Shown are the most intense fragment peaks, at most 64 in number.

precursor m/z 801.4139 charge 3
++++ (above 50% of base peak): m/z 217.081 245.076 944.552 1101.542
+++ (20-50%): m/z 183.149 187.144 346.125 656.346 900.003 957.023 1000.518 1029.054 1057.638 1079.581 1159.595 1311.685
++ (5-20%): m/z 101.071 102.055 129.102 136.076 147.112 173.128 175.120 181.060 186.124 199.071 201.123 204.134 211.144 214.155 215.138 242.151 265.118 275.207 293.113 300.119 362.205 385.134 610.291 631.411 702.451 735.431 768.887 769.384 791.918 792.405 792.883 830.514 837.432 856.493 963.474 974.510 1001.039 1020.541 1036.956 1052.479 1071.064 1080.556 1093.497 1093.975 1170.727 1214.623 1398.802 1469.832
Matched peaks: 101.07 = Q immonium, 102.06 = E immonium, 129.10 = y_1-H2O+, 147.11 = y_1+, 173.13 = SL-CO internal, 201.12 = SL internal, 217.08 = a_2+, 245.08 = b_2+, 275.21 = y_2+, 346.13 = b_3+, 385.13 = b_4-H2O+, 631.41 = y_6+, 702.45 = y_7+, 735.43 = y_14++, 830.51 = y_8+, 856.49 = y_16++, 900.00 = y_17++, 944.55 = y_9+, 957.02 = y_18++, 1020.54 = y_20-NH3++, 1029.05 = y_20++, 1057.64 = y_10+, 1071.06 = y_21-NH3++, 1079.58 = y_21++, 1170.73 = y_11+, 1398.80 = y_13+, 1469.83 = y_14+
Match: DETGSNSLEANNLINQATAAIKK (prob. 99%)
Chemical formula: C99H168N30O39
Monoisotopic mass: 2401.2085 Da
Cleavages seen: 15 of 22
Precursor neutral mass: 2401.220 Da
Another precursor seems to contribute: YEPITYGEYIDLK, 2+, precursor 802.40. Ions: 293.11 = b_2+, 837.43 = y_7+, 1101.54 = y_9+, 1214.62 = y_10+, 1311.69 = y_11+

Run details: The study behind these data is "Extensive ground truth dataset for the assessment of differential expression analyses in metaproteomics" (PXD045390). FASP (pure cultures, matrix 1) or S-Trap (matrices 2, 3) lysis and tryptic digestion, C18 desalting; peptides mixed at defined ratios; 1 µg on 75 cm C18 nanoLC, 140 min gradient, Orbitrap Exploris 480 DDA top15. The proteins had been digested by trypsin. MS instrument: Orbitrap Exploris 480 | fragmentation: HCD.